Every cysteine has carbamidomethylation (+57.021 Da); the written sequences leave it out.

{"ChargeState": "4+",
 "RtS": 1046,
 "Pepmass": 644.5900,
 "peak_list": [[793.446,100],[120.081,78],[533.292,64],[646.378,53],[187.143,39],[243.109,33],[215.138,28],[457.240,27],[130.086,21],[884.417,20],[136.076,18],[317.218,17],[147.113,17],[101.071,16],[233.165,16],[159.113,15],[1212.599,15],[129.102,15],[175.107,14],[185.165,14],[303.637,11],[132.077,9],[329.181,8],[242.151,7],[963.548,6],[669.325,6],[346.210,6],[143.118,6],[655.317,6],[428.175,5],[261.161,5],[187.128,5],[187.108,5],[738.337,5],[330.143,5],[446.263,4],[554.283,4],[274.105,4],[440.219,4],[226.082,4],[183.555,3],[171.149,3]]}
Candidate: TLNQPDSQLQLTTGN[Deamidated]GLFLSEGLK
Assignment confidence: low
Could also be: TLNQPDSQLQLTTGNGLFLSEGLK as its M+1 isotope - very low; TLNQPDSQLQ[Deamidated]LTTGNGLFLSEGLK - very low
Protein match: Alpha-1-antitrypsin (SERPINA1, P01009) | Residues: 126-149 | Organism: Homo sapiens | Measured neutral mass: 2574.331 Da
Peaks accounted for for the leading candidate:
- 793.446: y7
- 120.081: Imm-F
- 533.292: y5
- 646.378: y6
- 187.143: a2
- 243.109: int. NQ
- 215.138: b2
- 457.240: b4
- 130.086: y1-NH3
- 884.417: b8
- 317.218: y3
- 147.113: y1
- 101.071: Imm-Q
- 233.165: int. LF-CO
- 159.113: y3²⁺
- 129.102: y1-H2O
- 329.181: b3
- 242.151: int. QL
- 963.548: y9
- 669.325: b6
- 428.175: int. QPDS
- 261.161: int. LF
- 738.337: b7-H2O
- 446.263: y4
- 274.105: int. TGN[Deamidated]
- 440.219: b4-NH3

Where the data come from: Organism: Homo sapiens. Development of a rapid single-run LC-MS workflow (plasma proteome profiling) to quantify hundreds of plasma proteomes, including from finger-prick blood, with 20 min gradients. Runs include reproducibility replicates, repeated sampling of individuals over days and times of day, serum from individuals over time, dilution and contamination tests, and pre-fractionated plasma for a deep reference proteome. The peptides result from digestion with trypsin. Fragmentation = HCD.